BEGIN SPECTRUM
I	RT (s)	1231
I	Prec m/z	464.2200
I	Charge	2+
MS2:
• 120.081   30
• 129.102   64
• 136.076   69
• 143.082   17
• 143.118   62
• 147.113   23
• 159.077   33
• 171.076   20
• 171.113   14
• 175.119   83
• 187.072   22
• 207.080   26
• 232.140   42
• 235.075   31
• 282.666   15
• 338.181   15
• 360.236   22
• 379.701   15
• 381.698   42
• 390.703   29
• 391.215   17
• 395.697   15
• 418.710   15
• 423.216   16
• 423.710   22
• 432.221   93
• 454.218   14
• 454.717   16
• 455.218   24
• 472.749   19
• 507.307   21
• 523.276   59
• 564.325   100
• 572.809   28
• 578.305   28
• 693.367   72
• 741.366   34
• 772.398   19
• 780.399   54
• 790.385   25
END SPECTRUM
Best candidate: M[+15.9949]SEGFKGR
How sure: 99%
Chemical formula: C38H62N12O13S; Calculated monoisotopic mass: 926.4280 Da; Taxon: Dicentrarchus labrax; Cleavage: one end was not made by the enzyme
Matched peaks:
175.119 y1
232.140 y2
360.236 y3
507.307 y4
564.325 y5
282.666 y5++
693.367 y6
780.399 y7
390.703 y7++
235.075 b2
338.181 y6-H2O++
381.698 y7-H2O++
171.076 b2-CH4SO
207.080 a2
432.221 prec-CH4SO++
455.218 prec-H2O++
159.077 int EG-CO
187.072 int EG
120.081 imm(F)

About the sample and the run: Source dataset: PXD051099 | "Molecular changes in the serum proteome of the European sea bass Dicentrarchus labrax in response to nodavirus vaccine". Taxonomy: Dicentrarchus labrax. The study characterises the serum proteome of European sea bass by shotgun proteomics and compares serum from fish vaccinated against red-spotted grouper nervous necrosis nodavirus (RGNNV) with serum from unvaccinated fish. Recorded for this sample: material: blood serum. Enzymatic digestion was performed using trypsin. For these measurements the instrument was Orbitrap Exploris 480.